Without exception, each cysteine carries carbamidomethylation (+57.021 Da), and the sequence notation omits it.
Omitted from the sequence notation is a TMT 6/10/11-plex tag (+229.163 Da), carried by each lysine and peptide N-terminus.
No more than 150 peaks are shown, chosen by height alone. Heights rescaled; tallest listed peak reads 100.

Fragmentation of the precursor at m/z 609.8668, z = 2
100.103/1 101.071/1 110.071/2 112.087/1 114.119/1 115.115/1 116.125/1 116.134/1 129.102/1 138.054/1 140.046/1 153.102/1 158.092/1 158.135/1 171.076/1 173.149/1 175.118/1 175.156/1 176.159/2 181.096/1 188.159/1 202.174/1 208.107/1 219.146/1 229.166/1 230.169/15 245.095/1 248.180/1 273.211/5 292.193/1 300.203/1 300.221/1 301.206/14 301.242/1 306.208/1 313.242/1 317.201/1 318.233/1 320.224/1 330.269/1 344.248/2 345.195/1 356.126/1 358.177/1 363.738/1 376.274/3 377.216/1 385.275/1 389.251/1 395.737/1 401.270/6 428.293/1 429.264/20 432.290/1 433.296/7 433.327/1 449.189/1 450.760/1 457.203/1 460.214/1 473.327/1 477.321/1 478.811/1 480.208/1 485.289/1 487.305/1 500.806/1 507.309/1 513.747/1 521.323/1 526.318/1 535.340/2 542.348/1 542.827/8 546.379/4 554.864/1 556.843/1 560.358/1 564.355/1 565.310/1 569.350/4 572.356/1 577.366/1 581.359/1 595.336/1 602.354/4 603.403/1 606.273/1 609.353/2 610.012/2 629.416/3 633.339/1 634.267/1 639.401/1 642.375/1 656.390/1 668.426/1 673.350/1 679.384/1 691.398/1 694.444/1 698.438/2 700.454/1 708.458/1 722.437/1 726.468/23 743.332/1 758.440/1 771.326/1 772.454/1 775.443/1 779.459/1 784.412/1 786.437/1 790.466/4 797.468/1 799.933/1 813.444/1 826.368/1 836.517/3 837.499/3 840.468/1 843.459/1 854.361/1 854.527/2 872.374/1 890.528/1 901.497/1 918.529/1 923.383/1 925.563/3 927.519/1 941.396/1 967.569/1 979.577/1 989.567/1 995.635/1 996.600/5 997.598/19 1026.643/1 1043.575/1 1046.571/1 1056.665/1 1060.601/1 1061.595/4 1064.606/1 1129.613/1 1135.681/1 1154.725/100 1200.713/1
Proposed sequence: AQPM(ox)LGK, probability 99%
Mods: oxidation on M4
Formula: C48[13C]8H97N11[15N]2O14S
Monoisotopic mass: 1217.7208 Da
Precursor mass error: -1.4 ppm
Explained intensity: 35%
Bond coverage: 6 of 6
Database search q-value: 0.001
Protein: ATP synthase subunit (NEMVEDRAFT_v1g186925, A7S8G1)
Position in protein: 34-40
Species: Nematostella vectensis
Measured neutral mass: 1217.719 Da
Order not shown by the fragments: none
Peak identities: {"376.274": "y1", "433.296": "y2", "546.379": "y3", "790.466": "y5", "395.737": "y5^2", "918.529": "y6", "301.206": "b1", "429.264": "b2", "526.318": "b3", "673.350": "b4", "786.437": "b5", "843.459": "b6", "629.416": "y4-CH4SO", "726.468": "y5-CH4SO", "363.738": "y5-CH4SO^2", "854.527": "y6-CH4SO", "901.497": "y6-NH3", "609.353": "b4-CH4SO", "722.437": "b5-CH4SO", "779.459": "b6-CH4SO", "273.211": "a1", "401.270": "a2", "758.440": "a5", "358.177": "PM(ox)L internal", "101.071": "imm Q", "230.169": "intact tag"}

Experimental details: Organism(s): Nematostella vectensis. The digest was prepared with trypsin. The experiment used Q Exactive as its mass spectrometer.